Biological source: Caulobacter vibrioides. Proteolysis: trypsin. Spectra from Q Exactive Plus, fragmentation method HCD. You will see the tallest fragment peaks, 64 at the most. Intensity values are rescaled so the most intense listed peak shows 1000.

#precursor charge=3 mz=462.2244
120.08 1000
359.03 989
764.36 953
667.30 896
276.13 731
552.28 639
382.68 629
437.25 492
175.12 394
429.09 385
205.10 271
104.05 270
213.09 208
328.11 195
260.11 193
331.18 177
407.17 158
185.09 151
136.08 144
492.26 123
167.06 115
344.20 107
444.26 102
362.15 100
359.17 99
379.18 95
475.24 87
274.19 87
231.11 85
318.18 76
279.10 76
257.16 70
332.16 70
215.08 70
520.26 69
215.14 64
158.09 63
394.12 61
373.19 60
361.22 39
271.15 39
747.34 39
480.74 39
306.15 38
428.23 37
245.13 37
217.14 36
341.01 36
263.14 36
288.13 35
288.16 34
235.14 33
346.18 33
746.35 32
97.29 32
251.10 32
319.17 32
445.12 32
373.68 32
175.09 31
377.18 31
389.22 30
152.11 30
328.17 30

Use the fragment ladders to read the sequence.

The precursor sits at m/z 462.2244 with charge 3+, so the neutral mass is 1383.651 Da.

y ladder as read from the C-terminus, with water plus a proton (19.018) as the base:
y1 175.12: +156.10 = R
y2 274.19: +99.07 = V
y3 437.25: +163.06 = Y
y4 552.28: +115.03 = D
y5 667.30: +115.02 = D
y6 764.36: +97.06 = P
MH+ exceeds the last y ion by 620.30, corresponding to an unread stretch

b-ion ladder, read starting at the N-terminus, from a single proton (1.007):
b2 205.10: +204.09 = maybe F + G; order not shown
b3 276.13: +71.03 = A
b4 407.17: +131.04 = M
b5 520.26: +113.09 = L/I

The complement of y 764.36 lies 101.05 from b 520.26: T

These steps get as far as [204.09 Da]AMLTPDDYVR, leaving the gaps open. Any L could be I.

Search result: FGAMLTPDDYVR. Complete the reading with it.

Gap 204.09 -> FG (204.090)
The peptide's calculated mass is 1383.649 Da.

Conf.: almost certain, 99%
Fragment matches:
104.05 imm. M
120.08 imm. F
136.08 imm. Y
158.09 y1-NH3
175.12 y1
185.09 int PD-CO
205.10 b2
213.09 int PD
215.14 int LT
217.14 int ML-CO
235.14 int YV-CO
245.13 int ML
251.10 int DY-CO
257.16 y2-NH3
260.11 int GAM
263.14 int YV
274.19 y2
276.13 b3
279.10 int DY
328.11 int PDD
328.17 int MLT-H2O
346.18 int MLT
373.19 int GAML
373.68 y6-H2O^2+
379.18 a4
382.68 y6^2+
394.12 int DDY
407.17 b4
437.25 y3
480.74 y8-H2O^2+
492.26 a5
520.26 b5
552.28 y4
667.30 y5
746.35 y6-H2O
764.36 y6